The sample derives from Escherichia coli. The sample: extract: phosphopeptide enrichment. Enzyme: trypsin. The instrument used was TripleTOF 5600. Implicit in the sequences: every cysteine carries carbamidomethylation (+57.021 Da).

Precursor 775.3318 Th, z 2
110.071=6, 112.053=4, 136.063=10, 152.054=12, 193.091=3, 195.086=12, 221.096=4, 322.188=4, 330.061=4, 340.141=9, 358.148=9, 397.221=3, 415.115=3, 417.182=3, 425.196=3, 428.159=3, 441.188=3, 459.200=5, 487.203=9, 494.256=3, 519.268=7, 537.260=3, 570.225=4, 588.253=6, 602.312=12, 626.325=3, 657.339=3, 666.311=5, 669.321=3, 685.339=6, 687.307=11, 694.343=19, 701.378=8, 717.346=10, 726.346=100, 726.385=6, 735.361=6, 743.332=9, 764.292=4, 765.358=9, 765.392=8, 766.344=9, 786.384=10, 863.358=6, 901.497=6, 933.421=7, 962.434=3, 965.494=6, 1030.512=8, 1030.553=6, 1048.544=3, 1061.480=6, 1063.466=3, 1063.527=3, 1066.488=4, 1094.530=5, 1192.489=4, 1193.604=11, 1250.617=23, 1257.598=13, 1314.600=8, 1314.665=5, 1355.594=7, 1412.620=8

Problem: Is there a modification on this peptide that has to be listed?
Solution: Yep: oxidation on M8 and phosphorylation on S11.

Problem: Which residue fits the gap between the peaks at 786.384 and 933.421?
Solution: The match is methionine (M) with oxidation: gap 147.037, residue mass 147.035.

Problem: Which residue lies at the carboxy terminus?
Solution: Arginine, symbol R.

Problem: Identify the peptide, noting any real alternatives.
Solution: HGYETVVM[+15.9949]GAS[+79.9663]FR
Conf.: very strong
Competing matches: -

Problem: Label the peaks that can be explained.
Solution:
726.35: precursor-H3PO4^2+
1257.60: y11-H3PO4
195.09: b2
687.31: b6
786.38: b7
743.33: precursor-CH4SO^2+
340.14: b3-H2O
766.34: precursor-H2O^2+
765.36: y7-H3PO4
358.15: b3
487.20: b4
1314.60: y12-H3PO4
1412.62: y12
933.42: b8
519.27: y5-H3PO4
1355.59: y11
588.25: b5
965.49: y9-H3PO4
1061.48: b10
110.07: H immonium
863.36: y7
1094.53: y10-H3PO4
666.31: y6-H3PO4
459.20: a4
764.29: y6
322.19: y2
1192.49: y10
570.23: b5-H2O
962.43: y8
1063.47: y9

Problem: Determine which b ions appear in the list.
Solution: b2, b3, b4, b5, b6, b7, b8 and b10.